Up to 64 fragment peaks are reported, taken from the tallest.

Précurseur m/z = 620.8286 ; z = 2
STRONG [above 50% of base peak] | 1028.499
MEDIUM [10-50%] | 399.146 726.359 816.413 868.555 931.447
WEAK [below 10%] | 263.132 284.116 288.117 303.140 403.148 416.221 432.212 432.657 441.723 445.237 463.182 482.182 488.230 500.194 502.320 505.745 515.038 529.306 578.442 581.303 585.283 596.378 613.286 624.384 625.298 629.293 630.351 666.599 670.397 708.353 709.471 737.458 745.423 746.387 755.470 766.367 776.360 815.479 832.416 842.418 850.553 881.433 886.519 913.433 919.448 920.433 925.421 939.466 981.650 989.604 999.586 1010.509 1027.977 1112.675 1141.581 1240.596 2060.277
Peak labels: 303.14 -> y2 +HF, 416.22 -> y3 +L, 529.31 -> y4 +L, 630.35 -> y5 +T, 816.41 -> y7 +AD, 931.45 -> y8 +D, 1028.50 -> y9 +P, 1141.58 -> y10 +L, 913.43 -> y8-H2O, 505.75 -> y9-H2O++, 284.12 -> int. PDA, 288.12 -> int. ADT, 399.15 -> int. PDAD, 500.19 -> int. PDADT
ID: VLPDADTLLHF, 99%
Modifications: none | Precursor error: -5.9 ppm | Explained intensity: 54% | Protein: Adenomatous polyposis coli protein (APC, P25054) | Position in protein: 1481-1491 | Organism: Homo sapiens | Observed mass: 1239.643 Da

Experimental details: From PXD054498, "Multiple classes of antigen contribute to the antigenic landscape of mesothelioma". Species: Homo sapiens. Recorded for this sample: material: pleural effusion cells; clinical group: epithelioid malignant pleural mesothelioma; extract: HLA class I peptides (W6/32 immunoprecipitation). Undigested sample; no protease applied. The instrument used was Bruker Daltonics timsTOF series.